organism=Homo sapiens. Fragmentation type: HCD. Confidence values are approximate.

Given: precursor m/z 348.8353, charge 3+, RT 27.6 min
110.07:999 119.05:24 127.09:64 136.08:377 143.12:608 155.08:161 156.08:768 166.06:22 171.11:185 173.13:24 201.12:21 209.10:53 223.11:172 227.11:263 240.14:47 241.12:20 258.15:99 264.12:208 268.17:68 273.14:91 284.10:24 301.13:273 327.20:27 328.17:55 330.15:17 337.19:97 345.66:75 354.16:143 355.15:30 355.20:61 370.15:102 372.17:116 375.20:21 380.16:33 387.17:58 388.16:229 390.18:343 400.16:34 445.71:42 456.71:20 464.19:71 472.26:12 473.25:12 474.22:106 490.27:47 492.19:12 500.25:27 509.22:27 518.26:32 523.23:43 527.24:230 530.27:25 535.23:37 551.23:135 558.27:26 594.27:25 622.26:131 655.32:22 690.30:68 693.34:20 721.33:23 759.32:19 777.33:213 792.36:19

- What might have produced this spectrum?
  PGLSYHYAH
Match confidence: 99%

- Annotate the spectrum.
  110.07 [immonium H], 127.09 [a2], 136.08 [immonium Y], 143.12 [internal GL-CO], 155.08 [b2], 156.08 [y1], 171.11 [internal GL], 173.13 [internal LS-CO], 201.12 [internal LS], 209.10 [y2-H2O], 227.11 [y2], 240.14 [internal GLS-H2O], 258.15 [internal GLS], 264.12 [y4++], 268.17 [b3], 273.14 [internal YH-CO], 301.13 [internal YH], 327.20 [a4], 328.17 [b6++], 337.19 [b4-H2O], 345.66 [y5++], 355.20 [b4], 370.15 [internal SYH-H2O], 372.17 [y3-H2O], 380.16 [y6-H2O++], 388.16 [internal SYH], 390.18 [y3], 445.71 [y7++], 464.19 [internal YHY], 474.22 [y8++], 490.27 [a5], 500.25 [b5-H2O], 509.22 [y4-H2O], 518.26 [b5], 527.24 [y4], 535.23 [internal YHYA], 551.23 [internal SYHY], 655.32 [b6], 690.30 [y5], 759.32 [y6-H2O], 777.33 [y6]

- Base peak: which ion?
  For m/z 110.07, the assignment is immonium H: the immonium ion of histidine.

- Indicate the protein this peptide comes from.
  Zinc finger protein ubi-d4 (DPF2, Q92785), residues 222 to 230; number of other genes with the same peptide: 1.

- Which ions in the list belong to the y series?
  y1, y2, y3, y4, y5, y6, y7 and y8.